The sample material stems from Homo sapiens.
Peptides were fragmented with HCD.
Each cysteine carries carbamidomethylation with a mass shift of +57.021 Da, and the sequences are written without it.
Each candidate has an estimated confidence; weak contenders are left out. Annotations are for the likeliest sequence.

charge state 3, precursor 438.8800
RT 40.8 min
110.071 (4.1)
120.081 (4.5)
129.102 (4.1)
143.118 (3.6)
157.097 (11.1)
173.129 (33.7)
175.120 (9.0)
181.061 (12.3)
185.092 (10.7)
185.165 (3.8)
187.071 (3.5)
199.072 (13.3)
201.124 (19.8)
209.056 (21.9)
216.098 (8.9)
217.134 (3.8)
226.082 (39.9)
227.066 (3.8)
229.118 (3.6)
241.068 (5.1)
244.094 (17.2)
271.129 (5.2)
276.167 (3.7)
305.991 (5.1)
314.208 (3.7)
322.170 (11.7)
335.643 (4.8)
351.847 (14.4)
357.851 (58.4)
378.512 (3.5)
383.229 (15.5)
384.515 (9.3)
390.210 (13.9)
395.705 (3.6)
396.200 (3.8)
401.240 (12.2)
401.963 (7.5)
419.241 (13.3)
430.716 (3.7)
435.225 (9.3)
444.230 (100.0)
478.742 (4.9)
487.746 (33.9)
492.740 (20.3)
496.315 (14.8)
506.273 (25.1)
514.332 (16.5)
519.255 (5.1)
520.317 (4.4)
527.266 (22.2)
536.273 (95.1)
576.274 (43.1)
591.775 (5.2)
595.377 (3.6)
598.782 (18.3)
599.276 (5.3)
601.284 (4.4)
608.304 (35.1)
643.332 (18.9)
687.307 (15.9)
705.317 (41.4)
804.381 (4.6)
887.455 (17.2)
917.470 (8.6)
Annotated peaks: 110.071 is imm. H, 120.081 is imm. F, 157.097 is int. PS-CO, 175.120 is y1+, 185.092 is int. PS, 216.098 is a2+, 226.082 is b2-H2O+, 227.066 is b2-NH3+, 244.094 is b2+, 322.170 is y5++, 357.851 is y9+++, 395.705 is y6++, 419.241 is y3+, 435.225 is y7-H2O++, 444.230 is y7++, 478.742 is y8-H2O++, 487.746 is y8++, 506.273 is y4+, 527.266 is y9-H2O++, 536.273 is y9++, 643.332 is y5+, 887.455 is y7+
Possible identities: {"ENPSPFHSPFR": "99%"}
Error: +2.2 ppm
Matched intensity: 52%
Bond coverage: 8 of 10
Neutral mass: 1313.618 Da
Order not shown by the fragments: E1-N2, P9-F10